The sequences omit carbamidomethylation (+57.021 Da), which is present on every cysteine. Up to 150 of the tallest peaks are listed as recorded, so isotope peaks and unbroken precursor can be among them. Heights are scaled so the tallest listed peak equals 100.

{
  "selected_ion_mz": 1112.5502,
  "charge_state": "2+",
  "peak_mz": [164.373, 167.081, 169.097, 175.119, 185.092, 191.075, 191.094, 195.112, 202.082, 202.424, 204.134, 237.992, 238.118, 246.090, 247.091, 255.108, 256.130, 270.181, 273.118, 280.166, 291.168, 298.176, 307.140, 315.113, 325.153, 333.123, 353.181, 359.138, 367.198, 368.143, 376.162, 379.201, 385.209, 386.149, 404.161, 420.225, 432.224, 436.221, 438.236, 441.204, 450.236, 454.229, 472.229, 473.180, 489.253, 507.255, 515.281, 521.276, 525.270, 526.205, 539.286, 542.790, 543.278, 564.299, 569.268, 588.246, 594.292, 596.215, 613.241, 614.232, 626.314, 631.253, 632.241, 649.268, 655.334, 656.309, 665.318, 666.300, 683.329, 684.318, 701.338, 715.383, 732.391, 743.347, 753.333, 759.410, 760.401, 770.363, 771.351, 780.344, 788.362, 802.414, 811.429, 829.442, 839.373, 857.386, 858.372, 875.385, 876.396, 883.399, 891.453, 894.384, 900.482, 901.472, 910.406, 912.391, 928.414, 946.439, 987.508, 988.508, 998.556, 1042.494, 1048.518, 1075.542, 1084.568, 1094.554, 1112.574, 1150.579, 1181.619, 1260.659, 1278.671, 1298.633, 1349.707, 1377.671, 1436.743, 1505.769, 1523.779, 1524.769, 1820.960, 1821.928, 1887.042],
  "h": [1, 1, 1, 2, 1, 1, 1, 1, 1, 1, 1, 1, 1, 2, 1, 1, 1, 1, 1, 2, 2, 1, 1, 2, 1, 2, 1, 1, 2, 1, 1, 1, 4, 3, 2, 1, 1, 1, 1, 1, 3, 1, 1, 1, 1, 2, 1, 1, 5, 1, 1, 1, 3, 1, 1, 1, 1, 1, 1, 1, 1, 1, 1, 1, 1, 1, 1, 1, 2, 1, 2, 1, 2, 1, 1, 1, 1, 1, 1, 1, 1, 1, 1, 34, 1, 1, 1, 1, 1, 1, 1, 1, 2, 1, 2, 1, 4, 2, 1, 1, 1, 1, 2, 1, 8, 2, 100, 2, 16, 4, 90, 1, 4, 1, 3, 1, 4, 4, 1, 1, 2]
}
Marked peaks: 204.13 -> y2, 291.17 -> y3, 564.30 -> y6, 732.39 -> y8, 829.44 -> y9, 900.48 -> y10, 987.51 -> y11, 1084.57 -> y12, 542.79 -> y12^2, 1181.62 -> y13, 1278.67 -> y14, 1349.71 -> y15, 1436.74 -> y16, 1523.78 -> y17, 1820.96 -> y20, 246.09 -> b2, 333.12 -> b3, 404.16 -> b4, 588.25 -> b6, 701.34 -> b7, 788.36 -> b8, 875.39 -> b9, 946.44 -> b10, 811.43 -> y9-18, 1260.66 -> y14-18, 1505.77 -> y17-18, 315.11 -> b3-18, 386.15 -> b4-18, 683.33 -> b7-18, 770.36 -> b8-18, 857.39 -> b9-18, 858.37 -> b9-17, 928.41 -> b10-18, 1377.67 -> b15-18, 167.08 -> int PS-18, 169.10 -> int AP, 185.09 -> int PS, 195.11 -> int PP, 202.08 -> int NS, 238.12 -> int SAP-18, 256.13 -> int SAP, 280.17 -> int PSI-18, 298.18 -> int PSI, 353.18 -> int SAPP, 379.20 -> int PPPS, 385.21 -> int PSIS, 450.24 -> int PPPSA, 521.28 -> int PSAPPA, 539.29 -> int PPASSV, 543.28 -> int PSISSA, 247.09 -> b2 isotope, 876.40 -> b9 isotope, 988.51 -> y11 isotope
Peptide call: MNSAPSISSAPPPSAPPASSVSGK (prob. 0.99)
Modifications: none | Monoisotopic mass: 2223.0841 Da | Share of listed intensity explained: 58% | From protein: Phosphate transport system permease protein (pstC, A0ABY3Z1I2) | Location: 1-24 | Protein's organism: Streptomyces rimosus

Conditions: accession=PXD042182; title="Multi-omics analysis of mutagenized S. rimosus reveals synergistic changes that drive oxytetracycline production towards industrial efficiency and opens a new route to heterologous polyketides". Source organism: Streptomyces rimosus subsp. rimosus. Sample details: material: cells. The proteins had been digested by trypsin. Acquired on Q Exactive HF. Where isotope peaks gave a fragment's charge, it was converted to its singly charged m/z.